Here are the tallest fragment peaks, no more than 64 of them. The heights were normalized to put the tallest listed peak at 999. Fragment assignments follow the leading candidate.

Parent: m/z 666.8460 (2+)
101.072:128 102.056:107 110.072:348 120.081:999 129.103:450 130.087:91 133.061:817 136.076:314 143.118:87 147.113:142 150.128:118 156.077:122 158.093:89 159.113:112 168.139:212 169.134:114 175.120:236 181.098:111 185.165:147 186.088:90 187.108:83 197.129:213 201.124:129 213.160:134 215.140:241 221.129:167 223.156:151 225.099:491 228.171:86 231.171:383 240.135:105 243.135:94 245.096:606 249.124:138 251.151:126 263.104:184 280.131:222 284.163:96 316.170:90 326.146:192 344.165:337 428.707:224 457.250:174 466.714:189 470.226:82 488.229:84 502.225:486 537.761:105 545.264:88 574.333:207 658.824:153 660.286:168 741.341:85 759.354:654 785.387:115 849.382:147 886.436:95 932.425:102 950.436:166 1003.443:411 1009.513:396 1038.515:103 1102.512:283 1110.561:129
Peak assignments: y(2)+ +LV 231.17 | y(5)+ +PM[Oxidation]V 574.33 | b(2)+ +VK 228.17 | b(5)+ +DSD 545.26 | b(6)+ +D 660.29 | b(7)+ +V 759.35 | b(8)++ +P 428.71 | b(9)+ +M[Oxidation] 1003.44 | b(9)++ 502.23 | b(10)+ +V 1102.51 | y(2)-H2O+ 213.16 | b(7)-H2O+ 741.34 | b(10)-CH4SO+ 1038.52 | int(VPM[Oxidation]) 344.17 | int(PM[Oxidation]VL) 457.25
Call: VKDSDDVPM[Oxidation]VLV (prob. 99%)
Modifications: oxidation on M9; Monoisotopic mass: 1331.6643 Da; Bonds covered: 7 of 11; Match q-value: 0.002; Specificity: one end was not made by the enzyme; Order not fixed by the main ion series: V1-K2, D3-D5, L11-V12

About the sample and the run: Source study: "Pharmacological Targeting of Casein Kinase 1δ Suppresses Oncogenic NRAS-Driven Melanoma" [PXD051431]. This sample is of Homo sapiens origin. The protein sample was treated with trypsin for digestion. Fragmentation was carried out by HCD, with Q Exactive as the instrument.